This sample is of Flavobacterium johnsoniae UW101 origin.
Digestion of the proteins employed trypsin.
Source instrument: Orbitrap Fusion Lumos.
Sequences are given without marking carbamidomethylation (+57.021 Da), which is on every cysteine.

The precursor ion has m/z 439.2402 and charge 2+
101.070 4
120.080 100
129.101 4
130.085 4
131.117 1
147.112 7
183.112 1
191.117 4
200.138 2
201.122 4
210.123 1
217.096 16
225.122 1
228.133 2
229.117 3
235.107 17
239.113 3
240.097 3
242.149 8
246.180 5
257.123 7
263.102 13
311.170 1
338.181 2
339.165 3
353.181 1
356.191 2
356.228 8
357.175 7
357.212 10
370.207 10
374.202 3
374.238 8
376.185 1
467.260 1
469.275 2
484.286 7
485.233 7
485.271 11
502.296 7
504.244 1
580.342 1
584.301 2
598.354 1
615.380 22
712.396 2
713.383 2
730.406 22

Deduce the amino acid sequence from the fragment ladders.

For the precursor at m/z 439.2402 in charge state 2+, the neutral mass is 876.466 Da.

With water plus a proton (19.018) as the starting point, the y ladder from the C-terminus reads:
y1 147.112: +128.094 = K
y2 246.180: +99.068 = V
y3 374.238: +128.058 = Q
y4 502.296: +128.058 = Q
y5 615.380: +113.084 = L/I
y6 730.406: +115.026 = D
Step from the final y ion to the whole peptide (MH+): 147.07 = F

b ions, from the N-terminus, starting at a proton (1.007):
b2 263.102: +262.095 = possibly D + F, or M + M (order not shown)
b3 376.185: +113.083 = L/I
b4 504.244: +128.059 = Q
Last b -> MH+ - H2O (whole peptide): 355.22 = an unassigned stretch

FDLQQVK is the matched peptide, and its calculated mass is 876.471 Da. The masses do not tell L from I, so that choice is not read from the ladders.

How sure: confident, 99%
Peak identities: 147.112 is y1, 246.180 is y2, 374.238 is y3, 502.296 is y4, 615.380 is y5, 730.406 is y6, 263.102 is b2, 376.185 is b3, 504.244 is b4, 129.101 is y1-H2O, 130.085 is y1-NH3, 356.228 is y3-H2O, 357.212 is y3-NH3, 484.286 is y4-H2O, 485.271 is y4-NH3, 598.354 is y5-NH3, 712.396 is y6-H2O, 713.383 is y6-NH3, 235.107 is a2, 200.138 is internal-QV-CO, 201.122 is internal-DL-CO, 228.133 is internal-QV, 229.117 is internal-DL, 242.149 is internal-LQ, 257.123 is internal-QQ, 356.191 is internal-QQV, 357.175 is internal-DLQ, 370.207 is internal-LQQ, 469.275 is internal-LQQV, 485.233 is internal-DLQQ, 101.070 is immonium Q, 120.080 is immonium F